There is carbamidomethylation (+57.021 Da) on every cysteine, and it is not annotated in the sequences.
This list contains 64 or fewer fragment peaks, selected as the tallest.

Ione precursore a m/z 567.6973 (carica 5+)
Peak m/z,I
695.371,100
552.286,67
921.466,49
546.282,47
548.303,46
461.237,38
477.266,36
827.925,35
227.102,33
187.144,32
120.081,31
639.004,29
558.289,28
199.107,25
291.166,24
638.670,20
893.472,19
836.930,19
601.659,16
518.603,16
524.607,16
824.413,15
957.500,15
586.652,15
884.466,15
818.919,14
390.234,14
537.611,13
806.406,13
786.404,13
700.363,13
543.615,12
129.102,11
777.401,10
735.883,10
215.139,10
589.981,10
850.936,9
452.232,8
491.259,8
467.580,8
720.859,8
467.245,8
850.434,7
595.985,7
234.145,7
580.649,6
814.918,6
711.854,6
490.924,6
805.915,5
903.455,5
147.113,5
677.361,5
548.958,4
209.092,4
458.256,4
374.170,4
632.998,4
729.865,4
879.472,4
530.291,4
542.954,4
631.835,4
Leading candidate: TIKDVFHNHGIHATTIQPEFASVGSK
Match probability: 99%
Modifications: none
Molecular formula: C127H196N36O38
Mass error: -0.4 ppm
Share of listed intensity explained: 74%
Taxon: Homo sapiens
Order not fixed by the main ion series: T1-I2, K3-D4, V5-I11
Ions assigned: y1 +K = 147.11; y2 +S = 234.15; y3 +G = 291.17; y4 +V = 390.23; y5 +S = 477.27; y6 +A = 548.30; y7 +F = 695.37; y8 +E = 824.41; y9 +P = 921.47; y9^2 = 461.24; b2 +TI = 215.14; b4 +KD = 458.26; b11^2 = 631.84; b12^2 +H = 700.36; b12^3 = 467.25; b13^2 +A = 735.88; b13^3 = 490.92; b14^2 +T = 786.40; b14^3 = 524.61; b15^2 +T = 836.93; b15^3 = 558.29; b16^2 +I = 893.47; b16^3 = 595.99; b17^2 +Q = 957.50; b17^3 = 638.67; y1-18 = 129.10; y6-18 = 530.29; y7-18 = 677.36; y8-18 = 806.41; y9-18 = 903.46; y9-18^2 = 452.23; b14-18^2 = 777.40; b15-18^2 = 827.93; b16-18^2 = 884.47; a2 = 187.14; int. PE-28 = 199.11; int. PE-18 = 209.09; int. PE = 227.10; int. PEF = 374.17; immonium F = 120.08; b12^3 iso1 = 467.58; b13^3 iso1 = 491.26; b17^3 iso1 = 639.00

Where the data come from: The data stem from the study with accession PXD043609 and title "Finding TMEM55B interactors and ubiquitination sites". The material is from Homo sapiens. The study asks how the lysosomal protein TMEM55B coordinates cellular responses to oxidative stress. GFP-tagged TMEM55B (wild type or the PPXY-motif mutant P66A) was immunoprecipitated from U2OS cells treated with or without sodium arsenite, and the interactors and ubiquitination sites of TMEM55B were identified by mass spectrometry. Sample conditions: strain: U2OS; material: cells; genotype: overexpression of TMEM55B-GFP; extract: GFP immunoprecipitation, gel bands. Enzyme: trypsin. Peptides were fragmented with HCD and the spectra were recorded on Orbitrap Fusion Lumos.